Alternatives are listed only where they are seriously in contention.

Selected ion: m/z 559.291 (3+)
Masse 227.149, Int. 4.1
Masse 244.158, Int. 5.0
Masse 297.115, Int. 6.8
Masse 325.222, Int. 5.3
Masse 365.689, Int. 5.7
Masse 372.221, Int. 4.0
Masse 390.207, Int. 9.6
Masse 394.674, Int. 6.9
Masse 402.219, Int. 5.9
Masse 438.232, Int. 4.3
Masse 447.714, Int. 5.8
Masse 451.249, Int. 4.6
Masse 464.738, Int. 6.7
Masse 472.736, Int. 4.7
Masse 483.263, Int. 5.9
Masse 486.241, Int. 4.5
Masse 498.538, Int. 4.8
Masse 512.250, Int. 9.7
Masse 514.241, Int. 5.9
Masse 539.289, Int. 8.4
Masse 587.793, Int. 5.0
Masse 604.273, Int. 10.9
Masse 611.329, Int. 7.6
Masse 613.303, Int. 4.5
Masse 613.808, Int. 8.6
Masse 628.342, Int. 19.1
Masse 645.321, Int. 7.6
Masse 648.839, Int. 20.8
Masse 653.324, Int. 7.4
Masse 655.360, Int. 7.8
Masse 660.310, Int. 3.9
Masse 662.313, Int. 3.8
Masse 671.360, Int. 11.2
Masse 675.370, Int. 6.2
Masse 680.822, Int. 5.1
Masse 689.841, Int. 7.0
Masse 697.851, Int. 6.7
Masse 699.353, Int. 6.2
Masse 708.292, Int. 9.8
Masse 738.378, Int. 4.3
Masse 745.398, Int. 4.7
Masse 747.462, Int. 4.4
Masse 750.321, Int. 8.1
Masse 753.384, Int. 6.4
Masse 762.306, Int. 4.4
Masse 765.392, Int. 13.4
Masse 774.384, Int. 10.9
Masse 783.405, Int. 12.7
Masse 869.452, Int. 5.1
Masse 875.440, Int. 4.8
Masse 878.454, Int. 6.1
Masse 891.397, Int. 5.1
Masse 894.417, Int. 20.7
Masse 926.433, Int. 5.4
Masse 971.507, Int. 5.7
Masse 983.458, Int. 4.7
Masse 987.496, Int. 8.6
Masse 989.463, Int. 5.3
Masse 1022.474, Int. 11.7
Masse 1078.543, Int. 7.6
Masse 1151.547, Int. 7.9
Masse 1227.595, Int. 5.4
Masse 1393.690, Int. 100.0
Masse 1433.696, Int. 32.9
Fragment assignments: 372.22 [y3+ +QPK], 628.34 [y5+ +QQ], 765.39 [y6+ +H], 1078.54 [y9+ +GQQ], 613.30 [y10++ +F], 1393.69 [y12+ +PA], 655.36 [b7+], 783.41 [b8+ +Q], 483.26 [y4-NH3+]
Peptide call: GPKPAFGQQHQQQPK, probability 99%
Modifications: none
Backbone bonds with an ion: 8 of 14
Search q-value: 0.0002
Organism: Homo sapiens
Stretches of unproven order: G1-K3, P4-A5, Q13-K15

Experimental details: Organism(s): Homo sapiens. The sample: material: esophageal biopsy. Protease: trypsin. For these measurements the instrument was timsTOF Pro 2.